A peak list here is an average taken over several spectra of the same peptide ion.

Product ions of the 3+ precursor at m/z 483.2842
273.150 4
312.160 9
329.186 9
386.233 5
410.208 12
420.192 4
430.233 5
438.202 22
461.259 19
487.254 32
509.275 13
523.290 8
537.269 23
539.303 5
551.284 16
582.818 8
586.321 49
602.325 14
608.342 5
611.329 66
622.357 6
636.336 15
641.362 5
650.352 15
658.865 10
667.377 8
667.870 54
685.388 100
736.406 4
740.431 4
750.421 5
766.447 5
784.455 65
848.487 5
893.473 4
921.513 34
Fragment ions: 329.186: y3 +PGR, 430.233: y4 +T, 487.254: y5 +G, 586.321: y6 +V, 685.388: y7 +V, 784.455: y8 +V, 921.513: y9 +H, 461.259: y9^2, 539.303: y11^2 +GV, 582.818: y12^2 +S, 611.329: y13^2 +G, 667.870: y14^2 +L, 312.160: y3-17, 667.377: y7-18, 766.447: y8-18, 602.325: y13-18^2, 658.865: y14-18^2
Potential peptides:
#1 ILGSGVHVVVGTPGR (0.99)
Mods: none
Chemical formula: C64H110N20O18
Calculated mass: 1446.8307 Da
Intensity explained: 74%
Bond coverage: 11 of 14
Order not fixed by the main ion series: G5-V6, P13-R15

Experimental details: Origin (species): Zea mays. The fragmentation method was CID.